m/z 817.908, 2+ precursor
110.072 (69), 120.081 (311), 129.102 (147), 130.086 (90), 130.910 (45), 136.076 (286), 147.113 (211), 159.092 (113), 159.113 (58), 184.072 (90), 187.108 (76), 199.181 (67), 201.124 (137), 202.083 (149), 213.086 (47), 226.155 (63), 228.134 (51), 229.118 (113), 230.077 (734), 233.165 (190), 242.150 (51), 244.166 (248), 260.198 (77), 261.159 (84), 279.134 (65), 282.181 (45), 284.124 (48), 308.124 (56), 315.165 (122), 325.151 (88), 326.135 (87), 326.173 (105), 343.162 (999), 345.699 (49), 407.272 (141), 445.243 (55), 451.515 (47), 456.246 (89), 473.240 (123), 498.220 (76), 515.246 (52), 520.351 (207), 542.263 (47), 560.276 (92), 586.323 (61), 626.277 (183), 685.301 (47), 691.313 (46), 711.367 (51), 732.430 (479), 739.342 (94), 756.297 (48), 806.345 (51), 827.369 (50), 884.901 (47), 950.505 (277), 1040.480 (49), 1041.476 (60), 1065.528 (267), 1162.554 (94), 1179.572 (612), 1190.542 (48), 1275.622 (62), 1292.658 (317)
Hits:
1. NDLLNDMSPDLFIK (prob. 99%)
Modifications: none; Molecular formula: C72H115N17O24S; Calculated monoisotopic mass: 1633.8022 Da; Intensity explained: 70%; Cleavages seen: 9 of 13; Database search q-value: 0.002; From protein: Histone demethylase JHD2 (JHD2, P47156); Residues: 459-472; Precursor neutral mass: 1633.801 Da; Termini: one end was not made by the enzyme
Annotated peaks: b3 at 343.162, b2 at 230.077, y10 at 1179.572, y6 at 732.430, y11 at 1292.658, imm F at 120.081, y8 at 950.505, y9 at 1065.528, y1 at 147.113, y4 at 520.351, LF-CO internal at 233.165, a2 at 202.083, y1-H2O at 129.102, DL-CO internal at 201.124, PDLF internal at 473.240, a3 at 315.165, DL internal at 229.118, PDL internal at 326.173, y10-NH3 at 1162.554, y1-NH3 at 130.086, b4 at 456.246, b3-H2O at 325.151, b3-NH3 at 326.135, LF internal at 261.159, y2 at 260.198, y11-NH3 at 1275.622, PDLFI internal at 586.323, LN internal at 228.134, PD internal at 213.086

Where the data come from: The sample was taken from Saccharomyces cerevisiae. Proteolysis was carried out with trypsin. Precursors were fragmented using HCD; instrument: Q Exactive HF.